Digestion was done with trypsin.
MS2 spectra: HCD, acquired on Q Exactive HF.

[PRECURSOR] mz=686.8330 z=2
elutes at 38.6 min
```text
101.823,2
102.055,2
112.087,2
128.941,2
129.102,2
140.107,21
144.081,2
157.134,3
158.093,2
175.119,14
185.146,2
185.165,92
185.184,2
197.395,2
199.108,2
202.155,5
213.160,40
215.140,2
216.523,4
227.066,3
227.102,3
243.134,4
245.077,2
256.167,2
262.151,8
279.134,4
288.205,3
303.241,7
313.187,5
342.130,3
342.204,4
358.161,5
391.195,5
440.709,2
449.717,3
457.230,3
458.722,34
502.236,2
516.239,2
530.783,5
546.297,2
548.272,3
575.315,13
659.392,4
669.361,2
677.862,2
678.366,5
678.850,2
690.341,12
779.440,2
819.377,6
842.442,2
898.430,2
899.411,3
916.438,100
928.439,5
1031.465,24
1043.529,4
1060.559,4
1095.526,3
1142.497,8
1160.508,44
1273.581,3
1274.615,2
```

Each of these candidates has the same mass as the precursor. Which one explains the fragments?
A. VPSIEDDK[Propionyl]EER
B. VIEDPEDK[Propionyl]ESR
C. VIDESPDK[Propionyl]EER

B fits best. Matched ions (b and y): 2 for A, 14 for B and 7 for C.

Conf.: fairly confident
Fragment matches: 175.119 y1, 262.151 y2, 391.195 y3, 575.315 y4, 690.341 y5, 916.438 y7, 458.722 y7 2+, 1031.465 y8, 516.239 y8 2+, 1160.508 y9, 1273.581 y10, 213.160 b2, 342.204 b3, 457.230 b4, 158.093 y1-NH3, 898.430 y7-H2O, 899.411 y7-NH3, 449.717 y7-H2O 2+, 1142.497 y9-H2O, 185.165 a2, 199.108 int(PE-CO), 215.140 int(IE-CO), 227.066 int(ED-H2O), 227.102 int(PE), 243.134 int(IE), 245.077 int(ED), 342.130 int(EDP), 358.161 int(IED), 102.055 imm E, 112.087 imm R-NH3